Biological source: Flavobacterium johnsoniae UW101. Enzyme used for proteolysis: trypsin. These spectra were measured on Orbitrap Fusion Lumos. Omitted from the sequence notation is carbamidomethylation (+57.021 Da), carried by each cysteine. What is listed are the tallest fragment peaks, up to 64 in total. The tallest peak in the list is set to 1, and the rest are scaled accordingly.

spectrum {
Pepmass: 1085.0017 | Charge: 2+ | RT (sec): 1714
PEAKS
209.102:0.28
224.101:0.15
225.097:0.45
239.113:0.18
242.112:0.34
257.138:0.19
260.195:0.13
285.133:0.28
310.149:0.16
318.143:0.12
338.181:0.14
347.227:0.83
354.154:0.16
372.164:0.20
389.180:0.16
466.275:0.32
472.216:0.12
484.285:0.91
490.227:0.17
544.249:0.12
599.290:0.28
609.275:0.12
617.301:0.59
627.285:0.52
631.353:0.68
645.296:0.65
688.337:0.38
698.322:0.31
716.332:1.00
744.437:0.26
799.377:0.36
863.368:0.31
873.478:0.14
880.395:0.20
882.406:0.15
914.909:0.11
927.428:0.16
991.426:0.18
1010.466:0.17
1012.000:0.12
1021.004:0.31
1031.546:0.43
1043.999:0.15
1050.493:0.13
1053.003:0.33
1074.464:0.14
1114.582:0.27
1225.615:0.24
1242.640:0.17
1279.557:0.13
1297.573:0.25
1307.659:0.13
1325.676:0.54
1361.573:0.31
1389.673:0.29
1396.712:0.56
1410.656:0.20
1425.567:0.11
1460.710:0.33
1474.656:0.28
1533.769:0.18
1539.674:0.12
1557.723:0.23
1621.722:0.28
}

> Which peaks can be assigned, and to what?
260.195 y2+ +LK, 347.227 y3+ +S, 484.285 y4+ +H, 631.353 y5+ +F, 744.437 y6+ +I, 873.478 y7+ +E, 1031.546 y9+ +GT, 645.296 b6+, 716.332 b7+ +A, 863.368 b8+ +M[Oxidation], 991.426 b9+ +Q, 1425.567 b13+, 466.275 y4-H2O+, 1114.582 y10-CH4SO+, 1242.640 y11-CH4SO+, 1389.673 y12-CH4SO+, 1460.710 y13-CH4SO+, 242.112 b3-H2O+, 389.180 b4-H2O+, 490.227 b5-H2O+, 627.285 b6-H2O+, 698.322 b7-H2O+, 927.428 b9-CH4SO+, 1074.464 b10-CH4SO+, 1361.573 b13-CH4SO+, 1474.656 b14-CH4SO+, 1621.722 b15-CH4SO+, 617.301 a6+, 688.337 a7+, 1053.003 p-CH4SO++, 209.102 HA internal, 225.097 HS internal, 239.113 TH internal, 257.138 FH-CO internal, 285.133 FH internal, 310.149 THA internal, 338.181 HSL internal, 354.154 FHS-H2O internal, 372.164 FHS internal

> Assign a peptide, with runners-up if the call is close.
1. ATSFTHAM[Oxidation]QM[Oxidation]GTEIFHSLK (prob. 0.99)

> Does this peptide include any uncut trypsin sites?
Zero.